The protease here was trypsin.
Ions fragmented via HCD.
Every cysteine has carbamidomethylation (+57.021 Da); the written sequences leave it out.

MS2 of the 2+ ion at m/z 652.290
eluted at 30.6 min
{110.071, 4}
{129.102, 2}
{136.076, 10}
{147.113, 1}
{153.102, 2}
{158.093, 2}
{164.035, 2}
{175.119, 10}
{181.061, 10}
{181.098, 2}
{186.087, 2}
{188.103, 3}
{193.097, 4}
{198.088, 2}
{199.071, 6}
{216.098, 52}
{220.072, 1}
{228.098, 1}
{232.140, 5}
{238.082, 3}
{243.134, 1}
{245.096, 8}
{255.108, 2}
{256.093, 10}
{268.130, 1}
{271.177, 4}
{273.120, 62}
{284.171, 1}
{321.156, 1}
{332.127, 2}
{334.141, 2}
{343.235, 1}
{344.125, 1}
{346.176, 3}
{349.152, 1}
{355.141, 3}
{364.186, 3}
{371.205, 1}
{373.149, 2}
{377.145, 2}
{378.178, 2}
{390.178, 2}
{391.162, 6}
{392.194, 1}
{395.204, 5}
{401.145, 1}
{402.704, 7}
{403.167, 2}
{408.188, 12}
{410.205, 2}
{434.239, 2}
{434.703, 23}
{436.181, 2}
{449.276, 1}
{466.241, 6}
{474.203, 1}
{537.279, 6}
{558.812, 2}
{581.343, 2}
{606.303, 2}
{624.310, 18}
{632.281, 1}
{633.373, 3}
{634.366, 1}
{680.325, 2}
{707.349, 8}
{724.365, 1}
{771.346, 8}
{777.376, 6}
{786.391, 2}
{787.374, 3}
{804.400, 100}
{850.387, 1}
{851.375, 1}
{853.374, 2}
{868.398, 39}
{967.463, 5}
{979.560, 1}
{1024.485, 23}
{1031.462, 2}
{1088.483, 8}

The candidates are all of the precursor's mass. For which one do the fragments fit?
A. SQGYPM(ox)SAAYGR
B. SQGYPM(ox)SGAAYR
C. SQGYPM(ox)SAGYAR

Candidate A.

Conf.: 0.99
Labelled peaks:
136.076,imm(Y)
158.093,y1-NH3+
175.119,y1+
186.087,int(QG)
188.103,a2+
198.088,b2-H2O+
199.071,b2-NH3+
216.098,b2+
232.140,y2+
245.096,int(PM(ox))
255.108,b3-H2O+
256.093,b3-NH3+
273.120,b3+
332.127,int(PM(ox)S)
349.152,int(QGY)
378.178,y3-NH3+
395.204,y3+
402.704,y8-CH4SO++
403.167,int(PM(ox)SA)
408.188,a4+
434.703,y8++
436.181,b4+
466.241,y4+
474.203,int(PM(ox)SAA)
537.279,y5+
606.303,y6-H2O+
624.310,y6+
707.349,y7-CH4SO+
771.346,y7+
804.400,y8-CH4SO+
850.387,y8-H2O+
851.375,y8-NH3+
868.398,y8+
967.463,y9-CH4SO+
1024.485,y10-CH4SO+
1031.462,y9+
1088.483,y10+